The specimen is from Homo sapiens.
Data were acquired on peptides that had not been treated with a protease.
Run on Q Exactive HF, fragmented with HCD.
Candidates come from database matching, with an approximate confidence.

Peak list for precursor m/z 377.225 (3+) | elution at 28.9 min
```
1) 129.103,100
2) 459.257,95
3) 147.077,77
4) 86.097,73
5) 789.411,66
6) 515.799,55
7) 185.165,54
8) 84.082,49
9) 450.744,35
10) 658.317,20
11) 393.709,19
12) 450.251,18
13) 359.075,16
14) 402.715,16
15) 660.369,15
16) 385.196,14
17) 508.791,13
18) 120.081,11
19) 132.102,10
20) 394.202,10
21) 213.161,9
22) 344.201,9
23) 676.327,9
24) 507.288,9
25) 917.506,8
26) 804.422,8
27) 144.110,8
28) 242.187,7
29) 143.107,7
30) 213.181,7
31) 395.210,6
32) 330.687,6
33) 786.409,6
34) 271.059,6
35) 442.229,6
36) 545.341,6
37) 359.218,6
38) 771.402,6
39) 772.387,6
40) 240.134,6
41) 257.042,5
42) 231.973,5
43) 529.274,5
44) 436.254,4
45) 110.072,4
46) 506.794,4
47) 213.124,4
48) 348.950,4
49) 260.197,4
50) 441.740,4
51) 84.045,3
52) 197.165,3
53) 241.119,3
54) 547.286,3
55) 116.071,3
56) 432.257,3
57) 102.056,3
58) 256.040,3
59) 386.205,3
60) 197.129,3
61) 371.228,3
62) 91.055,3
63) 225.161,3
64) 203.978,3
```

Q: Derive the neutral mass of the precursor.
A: Evaluating 3 × (m/z − 1.00728) gives 1128.653 Da.

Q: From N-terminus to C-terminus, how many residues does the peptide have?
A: 9 residues in total.

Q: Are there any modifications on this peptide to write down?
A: No, there is none to report.

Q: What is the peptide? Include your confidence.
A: VLKEDREKL (confidence 0.99)

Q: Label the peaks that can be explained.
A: 459.26 y7(2+), 86.10 imm. L/I, 789.41 y6, 515.80 y8(2+), 185.17 a2, 84.08 imm. K-NH3, 450.74 y7-NH3(2+), 450.25 y7-H2O(2+), 660.37 y5, 132.10 y1, 213.16 b2, 344.20 y8(3+), 507.29 y8-NH3(2+), 917.51 y7, 242.19 y2-H2O, 395.21 y6(2+), 330.69 y5(2+), 545.34 y4, 771.40 y6-H2O, 772.39 y6-NH3, 529.27 int KEDR, 506.79 y8-H2O(2+), 260.20 y2, 84.05 imm. E-H2O, 102.06 imm. E, 386.21 y6-H2O(2+), 371.23 y3-H2O